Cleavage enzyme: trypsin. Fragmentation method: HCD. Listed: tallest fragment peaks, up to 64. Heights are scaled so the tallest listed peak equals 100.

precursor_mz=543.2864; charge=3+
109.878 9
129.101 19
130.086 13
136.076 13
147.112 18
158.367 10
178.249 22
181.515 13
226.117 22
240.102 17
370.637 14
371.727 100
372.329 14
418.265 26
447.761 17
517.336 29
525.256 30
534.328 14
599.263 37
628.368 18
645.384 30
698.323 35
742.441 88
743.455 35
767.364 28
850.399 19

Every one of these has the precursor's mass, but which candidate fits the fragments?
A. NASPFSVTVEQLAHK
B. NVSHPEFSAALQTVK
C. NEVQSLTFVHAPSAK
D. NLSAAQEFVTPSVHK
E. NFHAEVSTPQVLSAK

E: NFHAEVSTPQVLSAK. Ion types: b and y; matched: 1 for A, 1 for B, 1 for C, 1 for D and 8 for E.

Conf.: 0.99
Fragment ions: 147.112 y1; 418.265 y4; 517.336 y5; 645.384 y6; 742.441 y7; 371.727 y7++; 599.263 b5; 698.323 b6; 129.101 y1-H2O; 130.086 y1-NH3; 628.368 y6-NH3; 226.117 internal PQ